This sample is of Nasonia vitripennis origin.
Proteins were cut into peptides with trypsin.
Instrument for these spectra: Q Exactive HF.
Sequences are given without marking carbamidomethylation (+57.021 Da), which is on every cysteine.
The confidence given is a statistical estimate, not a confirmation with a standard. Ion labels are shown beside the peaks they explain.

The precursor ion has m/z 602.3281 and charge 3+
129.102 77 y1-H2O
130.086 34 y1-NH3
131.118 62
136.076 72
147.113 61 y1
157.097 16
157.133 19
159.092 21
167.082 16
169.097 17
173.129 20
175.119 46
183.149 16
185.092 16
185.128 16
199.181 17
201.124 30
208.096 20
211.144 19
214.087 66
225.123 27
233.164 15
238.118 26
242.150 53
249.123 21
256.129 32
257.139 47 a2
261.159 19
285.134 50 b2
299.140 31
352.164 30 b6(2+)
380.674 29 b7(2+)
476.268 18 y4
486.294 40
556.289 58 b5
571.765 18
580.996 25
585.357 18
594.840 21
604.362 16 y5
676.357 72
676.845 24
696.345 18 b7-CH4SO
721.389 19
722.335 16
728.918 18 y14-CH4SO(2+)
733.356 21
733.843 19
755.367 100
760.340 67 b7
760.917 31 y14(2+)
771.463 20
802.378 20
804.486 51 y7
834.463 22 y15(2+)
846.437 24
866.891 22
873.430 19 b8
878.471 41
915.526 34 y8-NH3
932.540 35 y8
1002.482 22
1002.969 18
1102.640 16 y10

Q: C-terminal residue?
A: K = lysine.

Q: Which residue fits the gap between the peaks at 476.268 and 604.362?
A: gap=128.094; residue=lysine (K); residue mass=128.095

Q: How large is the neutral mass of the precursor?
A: Evaluating 3 × (m/z − 1.00728) gives 1803.962 Da.

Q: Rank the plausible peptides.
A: HFSALM(ox)GLQSLKDTIK, near certain

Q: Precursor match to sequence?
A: m/z calculated: 602.3257. Resulting error: +4.0 ppm.

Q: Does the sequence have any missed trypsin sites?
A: Yes, 1: after K12.

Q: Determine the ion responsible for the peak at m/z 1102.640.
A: The peak at m/z 1102.640 is y10: the last 10 residues (GLQSLKDTIK), charge 1+.

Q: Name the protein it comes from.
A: Leukotriene A(4) hydrolase (A0A7M7G9D0), residues 380 to 395.